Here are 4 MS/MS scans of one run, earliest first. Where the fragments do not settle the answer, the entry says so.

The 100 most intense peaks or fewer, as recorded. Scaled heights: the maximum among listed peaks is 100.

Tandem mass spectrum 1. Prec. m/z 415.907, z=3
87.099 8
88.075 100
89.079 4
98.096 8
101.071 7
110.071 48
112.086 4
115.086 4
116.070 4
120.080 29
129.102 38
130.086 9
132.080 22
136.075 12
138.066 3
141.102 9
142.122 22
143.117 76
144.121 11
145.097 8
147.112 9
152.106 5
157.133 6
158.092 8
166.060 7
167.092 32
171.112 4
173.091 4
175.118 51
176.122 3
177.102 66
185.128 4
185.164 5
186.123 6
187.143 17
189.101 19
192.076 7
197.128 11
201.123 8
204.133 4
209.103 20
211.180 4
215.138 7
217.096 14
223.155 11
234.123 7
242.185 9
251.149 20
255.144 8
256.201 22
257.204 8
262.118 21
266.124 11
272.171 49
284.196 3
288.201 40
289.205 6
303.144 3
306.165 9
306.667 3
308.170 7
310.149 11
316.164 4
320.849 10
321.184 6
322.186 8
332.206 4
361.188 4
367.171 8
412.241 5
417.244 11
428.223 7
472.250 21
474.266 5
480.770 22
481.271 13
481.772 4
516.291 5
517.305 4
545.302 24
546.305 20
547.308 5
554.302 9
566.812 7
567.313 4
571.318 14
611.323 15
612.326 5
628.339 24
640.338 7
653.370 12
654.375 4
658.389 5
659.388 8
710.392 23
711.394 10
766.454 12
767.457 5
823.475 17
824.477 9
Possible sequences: {"ITAHLVHE[Carbamidomethyl]LR": 0.70, "ITAHLVH[Carbamidomethyl]ELR": 0.15}
Localization is not certain.
Labelled peaks (top candidate): [(175.118, "y1"), (110.071, "imm(H)"), (288.201, "y2"), (710.392, "y5"), (480.770, "y7++"), (823.475, "y6"), (187.143, "a2"), (611.323, "y4"), (481.271, "y7++ isotope"), (310.149, "internal TAH"), (197.128, "b2-H2O"), (711.394, "y5 isotope"), (320.849, "y7+++"), (824.477, "y6 isotope"), (306.165, "y4++"), (158.092, "y1-NH3"), (322.186, "internal AHL"), (215.138, "b2"), (566.812, "y9++"), (289.205, "y2 isotope"), (321.184, "y7+++ isotope"), (516.291, "y8++"), (612.326, "y4 isotope"), (412.241, "y6++"), (474.266, "y3"), (481.772, "y7++ 2nd isotope"), (112.086, "imm(R-NH3)"), (567.313, "y9++ isotope"), (176.122, "y1 isotope"), (306.667, "y4++ isotope")]

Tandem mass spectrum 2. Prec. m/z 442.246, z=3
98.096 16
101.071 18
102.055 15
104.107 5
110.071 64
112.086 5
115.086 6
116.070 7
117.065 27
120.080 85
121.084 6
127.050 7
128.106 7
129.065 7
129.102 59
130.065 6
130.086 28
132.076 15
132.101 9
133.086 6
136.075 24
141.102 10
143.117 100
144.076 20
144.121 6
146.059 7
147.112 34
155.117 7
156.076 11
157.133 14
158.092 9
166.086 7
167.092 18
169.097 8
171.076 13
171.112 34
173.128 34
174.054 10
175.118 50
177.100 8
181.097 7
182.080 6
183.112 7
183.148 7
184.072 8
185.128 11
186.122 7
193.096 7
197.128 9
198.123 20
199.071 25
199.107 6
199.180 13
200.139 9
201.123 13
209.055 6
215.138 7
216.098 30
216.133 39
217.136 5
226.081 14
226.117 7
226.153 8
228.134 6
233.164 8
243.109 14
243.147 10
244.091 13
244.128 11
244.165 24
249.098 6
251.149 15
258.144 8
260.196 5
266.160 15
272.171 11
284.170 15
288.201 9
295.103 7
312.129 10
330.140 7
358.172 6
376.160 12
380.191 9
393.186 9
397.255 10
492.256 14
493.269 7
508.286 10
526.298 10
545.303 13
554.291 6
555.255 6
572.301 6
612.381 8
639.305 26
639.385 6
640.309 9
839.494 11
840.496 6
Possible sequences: {"[Carbamidomethyl]-SVNQSLLELHK": 0.70}
Labelled peaks: [(110.071, "imm(H)"), (129.102, "y1-H2O"), (216.133, "a2"), (147.112, "y1"), (130.086, "y1-NH3"), (117.065, "a1"), (101.071, "imm(Q)"), (102.055, "imm(E)"), (284.170, "y2"), (266.160, "y2-H2O"), (244.128, "b2"), (839.494, "y7"), (397.255, "y3"), (508.286, "y4-H2O"), (526.298, "y4"), (226.117, "b2-H2O"), (358.172, "b3"), (639.385, "y5"), (555.255, "b5-H2O"), (840.496, "y7 isotope"), (217.136, "a2 isotope")]

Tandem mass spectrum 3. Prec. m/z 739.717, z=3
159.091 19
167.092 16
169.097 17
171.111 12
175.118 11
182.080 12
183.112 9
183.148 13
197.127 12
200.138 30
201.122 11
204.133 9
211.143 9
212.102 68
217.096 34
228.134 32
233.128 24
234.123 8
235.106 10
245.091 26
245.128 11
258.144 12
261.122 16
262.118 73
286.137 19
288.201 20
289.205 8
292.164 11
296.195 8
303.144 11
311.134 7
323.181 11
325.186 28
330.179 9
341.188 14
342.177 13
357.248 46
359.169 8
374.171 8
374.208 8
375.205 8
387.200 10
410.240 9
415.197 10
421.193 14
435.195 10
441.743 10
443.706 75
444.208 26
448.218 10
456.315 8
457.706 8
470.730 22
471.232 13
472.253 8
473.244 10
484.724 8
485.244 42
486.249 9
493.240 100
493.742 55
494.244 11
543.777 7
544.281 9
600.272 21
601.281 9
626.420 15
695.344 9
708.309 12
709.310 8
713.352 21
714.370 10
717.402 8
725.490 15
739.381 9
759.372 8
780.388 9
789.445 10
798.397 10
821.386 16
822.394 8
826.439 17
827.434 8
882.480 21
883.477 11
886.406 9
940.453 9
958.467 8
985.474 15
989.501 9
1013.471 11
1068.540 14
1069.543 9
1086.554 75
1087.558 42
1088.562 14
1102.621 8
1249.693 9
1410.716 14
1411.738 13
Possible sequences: {"FNLGLDFPNLPYLIDGSH[Carbamidomethyl]K": 0.60, "FNLGLDFPNLPYLIDGSHK[Carbamidomethyl]": 0.10}
Localization is not certain.
Labelled peaks (top candidate): [(1086.554, "y9"), (262.118, "b2"), (485.244, "y4"), (1087.558, "y9 isotope"), (325.186, "internal PNL"), (245.091, "b2-NH3"), (713.352, "y6"), (600.272, "y5"), (286.137, "internal GLD"), (826.439, "y7"), (1068.540, "y9-H2O"), (1088.562, "y9 2nd isotope"), (341.188, "y2"), (323.181, "y2-H2O"), (415.197, "b4-NH3"), (989.501, "y8"), (486.249, "y4 isotope"), (1069.543, "y9-H2O isotope"), (695.344, "y6-H2O"), (544.281, "y9++ isotope"), (601.281, "y5 isotope"), (359.169, "internal FPN"), (472.253, "internal FPNL"), (234.123, "a2"), (374.208, "internal LPY"), (375.205, "b3"), (543.777, "y9++")]

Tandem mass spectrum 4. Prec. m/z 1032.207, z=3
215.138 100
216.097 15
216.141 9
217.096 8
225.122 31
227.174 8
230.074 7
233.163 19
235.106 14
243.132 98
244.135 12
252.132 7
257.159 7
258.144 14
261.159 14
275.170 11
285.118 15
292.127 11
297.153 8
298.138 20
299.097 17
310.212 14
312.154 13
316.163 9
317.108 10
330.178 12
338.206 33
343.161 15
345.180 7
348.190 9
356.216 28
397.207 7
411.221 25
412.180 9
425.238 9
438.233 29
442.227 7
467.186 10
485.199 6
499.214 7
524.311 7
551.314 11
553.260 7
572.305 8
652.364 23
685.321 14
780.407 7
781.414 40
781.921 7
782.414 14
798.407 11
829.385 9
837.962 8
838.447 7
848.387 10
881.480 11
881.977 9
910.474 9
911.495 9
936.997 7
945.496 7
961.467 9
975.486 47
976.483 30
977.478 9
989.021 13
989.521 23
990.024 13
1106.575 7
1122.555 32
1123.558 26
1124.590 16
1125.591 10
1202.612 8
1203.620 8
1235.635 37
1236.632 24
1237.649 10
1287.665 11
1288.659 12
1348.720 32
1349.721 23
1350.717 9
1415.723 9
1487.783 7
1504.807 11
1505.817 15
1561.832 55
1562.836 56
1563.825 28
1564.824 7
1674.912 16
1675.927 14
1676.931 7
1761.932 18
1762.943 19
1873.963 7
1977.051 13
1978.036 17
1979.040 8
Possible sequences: {"ELLFSVDNSISQSIGGVILFH[Carbamidomethyl]ETLYQK": 0.60, "ELLFSVDNSISQSIGGVILFHE[Carbamidomethyl]TLYQK": 0.15}
Localization is not certain.
Labelled peaks (top candidate): [(215.138, "a2"), (243.132, "b2"), (1562.836, "y13 isotope"), (1561.832, "y13"), (975.486, "y7"), (781.414, "y6"), (1235.635, "y9"), (338.206, "b3-H2O"), (1122.555, "y8"), (1348.720, "y10"), (225.122, "b2-H2O"), (976.483, "y7 isotope"), (438.233, "y3"), (356.216, "b3"), (1123.558, "y8 isotope"), (1236.632, "y9 isotope"), (652.364, "y5"), (1349.721, "y10 isotope"), (989.521, "y17++ isotope"), (233.163, "internal LF-CO"), (1762.943, "y15 isotope"), (1761.932, "y15"), (299.097, "internal DNS-H2O"), (1674.912, "y14"), (1505.817, "y12 isotope"), (216.097, "internal SQ"), (258.144, "y2-NH3"), (1675.927, "y14 isotope"), (235.106, "internal FS"), (261.159, "internal LF"), (782.414, "y6 isotope"), (1977.051, "y17"), (990.024, "y17++ 2nd isotope"), (989.021, "y17++"), (330.178, "internal LFS-H2O"), (244.135, "b2 isotope"), (551.314, "y4"), (275.170, "y2"), (1504.807, "y12"), (292.127, "internal YQ"), (881.480, "y15++"), (1287.665, "y23-H2O++"), (317.108, "internal DNS"), (216.141, "a2 isotope"), (348.190, "internal LFS"), (1350.717, "y10 2nd isotope"), (881.977, "y15++ isotope"), (572.305, "b5-H2O"), (1203.620, "y21++"), (837.962, "y14++"), (217.096, "internal FS-H2O"), (227.174, "internal LL"), (1487.783, "y12-NH3"), (1676.931, "y14 2nd isotope"), (945.496, "y16++"), (936.997, "y16-NH3++"), (257.159, "y2-H2O"), (230.074, "internal DN"), (553.260, "y8-NH3++")]

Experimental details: Sample details: genotype: wild type. Protease: trypsin. Fragmentation | HCD.